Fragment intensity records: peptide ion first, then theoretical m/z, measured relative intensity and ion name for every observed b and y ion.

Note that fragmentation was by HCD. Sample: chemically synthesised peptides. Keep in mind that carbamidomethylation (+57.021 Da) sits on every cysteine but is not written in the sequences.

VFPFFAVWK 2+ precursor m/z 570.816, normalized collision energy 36
147.113  31 [y1]
247.144  25 [b2]
333.192  100 [y2]
432.261  36 [y3]
447.747  52 [y7 2+]
503.298  35 [y4]
521.281  1 [y8 2+]
650.366  99 [y5]
709.371  1 [b6]
797.434  88 [y6]
894.487  76 [y7]
1041.556  2 [y8]

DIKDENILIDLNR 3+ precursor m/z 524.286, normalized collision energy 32
175.119  10 [y1]
229.118  5 [b2]
289.162  4 [y2]
315.682  2 [y5 2+]
358.167  2 [b6 2+]
402.246  36 [y3]
472.240  4 [b4]
517.273  56 [y4]
601.283  7 [b5]
630.357  100 [y5]
671.870  2 [y11 2+]
715.326  37 [b6]
743.441  33 [y6]
828.410  29 [b7]
941.494  5 [b8]

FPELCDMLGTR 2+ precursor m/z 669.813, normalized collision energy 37
175.119  33 [y1]
245.128  34 [b2]
333.188  18 [y3]
374.171  20 [b3]
446.272  8 [y4]
577.313  51 [y5]
596.278  10 [y10 2+]
692.340  30 [y6]
852.370  78 [y7]
965.454  100 [y8]
1094.497  79 [y9]
1191.550  11 [y10]

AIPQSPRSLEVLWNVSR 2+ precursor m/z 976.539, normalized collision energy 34
175.119  83 [y1]
185.128  12 [b2]
262.151  14 [y2]
361.219  11 [y3]
475.262  13 [y4]
661.342  23 [y5]
728.407  38 [y12 2+]
771.923  18 [y13 2+]
774.426  18 [y6]
873.494  39 [y7]
884.479  100 [y15 2+]
1002.537  20 [y8]
1079.584  34 [b10]
1115.621  11 [y9]
1178.653  26 [b11]
1202.653  29 [y10]
1291.737  29 [b12]
1777.960  12 [b16]